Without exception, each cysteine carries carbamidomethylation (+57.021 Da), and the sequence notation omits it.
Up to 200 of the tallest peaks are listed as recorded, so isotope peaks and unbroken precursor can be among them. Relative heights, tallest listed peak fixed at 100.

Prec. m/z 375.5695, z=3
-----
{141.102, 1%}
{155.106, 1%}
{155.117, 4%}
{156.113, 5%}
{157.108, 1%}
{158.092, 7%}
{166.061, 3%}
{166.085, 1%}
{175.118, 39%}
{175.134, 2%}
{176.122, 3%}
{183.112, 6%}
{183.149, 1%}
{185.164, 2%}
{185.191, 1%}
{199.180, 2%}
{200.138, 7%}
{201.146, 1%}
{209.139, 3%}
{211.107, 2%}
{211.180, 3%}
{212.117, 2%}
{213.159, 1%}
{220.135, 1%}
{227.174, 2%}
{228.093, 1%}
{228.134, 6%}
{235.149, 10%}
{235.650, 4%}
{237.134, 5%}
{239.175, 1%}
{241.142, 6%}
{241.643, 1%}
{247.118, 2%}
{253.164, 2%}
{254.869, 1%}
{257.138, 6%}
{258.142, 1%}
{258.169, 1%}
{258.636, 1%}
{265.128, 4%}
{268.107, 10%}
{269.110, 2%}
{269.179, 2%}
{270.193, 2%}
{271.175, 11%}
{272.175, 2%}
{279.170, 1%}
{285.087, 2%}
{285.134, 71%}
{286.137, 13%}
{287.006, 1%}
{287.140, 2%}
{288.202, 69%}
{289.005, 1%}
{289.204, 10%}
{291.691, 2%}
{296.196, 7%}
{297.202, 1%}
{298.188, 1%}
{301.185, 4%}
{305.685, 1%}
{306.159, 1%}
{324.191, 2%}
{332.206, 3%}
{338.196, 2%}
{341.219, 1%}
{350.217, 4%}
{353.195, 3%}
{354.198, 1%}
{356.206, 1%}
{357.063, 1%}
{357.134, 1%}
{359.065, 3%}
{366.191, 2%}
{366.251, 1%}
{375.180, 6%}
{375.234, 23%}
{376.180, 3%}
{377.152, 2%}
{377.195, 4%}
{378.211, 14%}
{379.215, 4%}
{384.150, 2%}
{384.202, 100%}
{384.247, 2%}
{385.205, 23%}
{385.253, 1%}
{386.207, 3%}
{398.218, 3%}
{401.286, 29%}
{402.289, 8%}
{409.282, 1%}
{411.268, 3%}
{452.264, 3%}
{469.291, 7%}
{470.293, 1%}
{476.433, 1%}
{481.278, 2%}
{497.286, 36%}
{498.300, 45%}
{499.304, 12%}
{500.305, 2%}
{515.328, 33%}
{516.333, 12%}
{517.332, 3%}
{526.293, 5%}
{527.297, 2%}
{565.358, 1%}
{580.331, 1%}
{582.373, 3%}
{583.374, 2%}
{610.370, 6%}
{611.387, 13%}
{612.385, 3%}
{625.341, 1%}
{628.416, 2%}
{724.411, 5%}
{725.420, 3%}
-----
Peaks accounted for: 175.118 is y1 +R | 288.202 is y2 +L | 401.286 is y3 +I | 201.146 is y3^2+ | 515.328 is y4 +N | 258.169 is y4^2+ | 628.416 is y5 +L | 285.134 is b2 +FH | 384.202 is b3 +V | 497.286 is b4 +L | 610.370 is b5 +L | 305.685 is b5^2+ | 724.411 is b6 +N | 157.108 is y1-18 | 158.092 is y1-17 | 270.193 is y2-18 | 271.175 is y2-17 | 498.300 is y4-17 | 611.387 is y5-17 | 366.191 is b3-18 | 257.138 is a2 | 356.206 is a3 | 469.291 is a4 | 582.373 is a5 | 185.164 is internal VL-28 | 199.180 is internal LL-28 | 200.138 is internal LN-28 | 209.139 is internal HV-28 | 213.159 is internal VL | 227.174 is internal LL | 228.134 is internal LN | 237.134 is internal HV | 341.219 is internal LLN | 350.217 is internal HVL | 176.122 is y1 13C | 258.142 is a2 13C | 286.137 is b2 13C | 287.140 is b2 13C2 | 289.204 is y2 13C | 385.205 is b3 13C | 386.207 is b3 13C2 | 402.289 is y3 13C | 470.293 is a4 13C | 499.304 is y4-17 13C | 500.305 is y4-17 13C2 | 516.333 is y4 13C | 517.332 is y4 13C2 | 583.374 is a5 13C | 612.385 is y5-17 13C | 725.420 is b6 13C
Candidate: FHVLLNILR [0.99]
Mods: none | Monoisotopic mass: 1123.6866 Da | Bond coverage: 7 of 8 | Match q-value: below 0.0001 | Protein match: SKA complex subunit 1 (SKA1, Q96BD8) | Position in protein: 228-236 | Organism: Homo sapiens

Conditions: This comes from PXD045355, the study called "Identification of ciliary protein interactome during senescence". The analysed material came from Homo sapiens. Sample details: strain: RPTEC/TERT1; material: renal proximal tubular epithelial cells; genotype: APEX2 only; extract: streptavidin enrichment of biotinylated proteins. The digesting enzyme was trypsin. Data were collected on Q Exactive.